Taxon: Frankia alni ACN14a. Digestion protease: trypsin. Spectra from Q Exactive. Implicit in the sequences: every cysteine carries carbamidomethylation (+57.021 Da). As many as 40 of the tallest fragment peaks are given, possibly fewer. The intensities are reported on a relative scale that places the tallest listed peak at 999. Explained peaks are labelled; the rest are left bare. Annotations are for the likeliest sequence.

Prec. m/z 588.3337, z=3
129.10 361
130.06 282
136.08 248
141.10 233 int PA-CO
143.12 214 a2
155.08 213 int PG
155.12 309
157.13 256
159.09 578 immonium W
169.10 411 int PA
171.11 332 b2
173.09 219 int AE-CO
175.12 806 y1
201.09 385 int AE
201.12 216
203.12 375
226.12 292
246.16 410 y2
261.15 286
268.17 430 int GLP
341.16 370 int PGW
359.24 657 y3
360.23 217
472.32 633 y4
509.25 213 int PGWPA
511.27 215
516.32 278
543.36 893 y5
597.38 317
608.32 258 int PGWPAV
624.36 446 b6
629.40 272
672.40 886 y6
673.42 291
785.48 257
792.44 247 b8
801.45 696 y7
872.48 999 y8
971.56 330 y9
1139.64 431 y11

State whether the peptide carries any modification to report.
No, none to report.

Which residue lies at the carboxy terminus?
Arginine [R].

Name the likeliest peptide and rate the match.
LGLPGWPAVAEEAIIAR, very high, 99%

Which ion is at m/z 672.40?
m/z: 672.40 | Ion: y6 | Description: the last 6 residues (EAIIAR), charge 1+

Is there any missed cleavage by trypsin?
None were missed.